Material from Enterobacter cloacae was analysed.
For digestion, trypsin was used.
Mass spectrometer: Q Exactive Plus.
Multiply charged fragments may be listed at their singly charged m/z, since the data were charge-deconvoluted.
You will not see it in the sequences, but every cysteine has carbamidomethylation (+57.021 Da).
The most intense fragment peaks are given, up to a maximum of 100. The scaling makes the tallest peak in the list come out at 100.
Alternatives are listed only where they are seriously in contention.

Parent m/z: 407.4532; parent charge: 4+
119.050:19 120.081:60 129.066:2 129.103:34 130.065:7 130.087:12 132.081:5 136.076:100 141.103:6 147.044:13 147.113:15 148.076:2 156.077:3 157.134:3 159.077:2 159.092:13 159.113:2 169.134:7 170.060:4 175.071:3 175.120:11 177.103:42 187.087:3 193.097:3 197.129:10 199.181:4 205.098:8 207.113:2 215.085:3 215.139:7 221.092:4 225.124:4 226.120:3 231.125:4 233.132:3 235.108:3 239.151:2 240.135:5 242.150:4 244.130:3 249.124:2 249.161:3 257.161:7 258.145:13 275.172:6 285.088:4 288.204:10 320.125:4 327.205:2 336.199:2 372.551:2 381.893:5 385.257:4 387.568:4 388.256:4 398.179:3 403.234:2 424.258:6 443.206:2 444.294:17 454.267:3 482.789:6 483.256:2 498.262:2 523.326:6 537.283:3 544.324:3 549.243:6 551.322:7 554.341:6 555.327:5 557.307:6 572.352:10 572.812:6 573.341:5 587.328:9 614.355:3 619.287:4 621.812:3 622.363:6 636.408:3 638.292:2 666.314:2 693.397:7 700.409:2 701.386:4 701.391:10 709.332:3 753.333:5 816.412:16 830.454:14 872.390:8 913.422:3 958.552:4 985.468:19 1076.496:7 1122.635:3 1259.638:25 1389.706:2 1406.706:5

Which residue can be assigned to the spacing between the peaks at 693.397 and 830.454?
The gap is 137.057, which matches histidine (H), residue mass 137.059.

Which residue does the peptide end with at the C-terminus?
K, that is, lysine.

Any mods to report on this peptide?
The answer is no.

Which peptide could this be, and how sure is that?
YGFDADKHAAYIQK
Conf.: confident, 99%
Other candidates: none found

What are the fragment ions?
- 147.113: y1
- 275.172: y2
- 388.256: y3
- 551.322: y4
- 622.363: y5
- 693.397: y6
- 830.454: y7
- 958.552: y8
- 537.283: y9(2+)
- 572.812: y10(2+)
- 1259.638: y11
- 1406.706: y12
- 221.092: b2
- 1076.496: b10
- 129.103: y1-H2O
- 130.087: y1-NH3
- 257.161: y2-H2O
- 258.145: y2-NH3
- 621.812: y11-NH3(2+)
- 193.097: a2
- 320.125: int GFD
- 443.206: int HAAY
- 120.081: F immonium
- 136.076: Y immonium

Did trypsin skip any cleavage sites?
Missed cleavage count: 1; located after K7.

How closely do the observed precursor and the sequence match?
The calculated m/z is 407.4532, so the error is -0.1 ppm.

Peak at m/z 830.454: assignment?
Assignment for m/z 830.454: y7, i.e. the last 7 residues (HAAYIQK), charge 1+.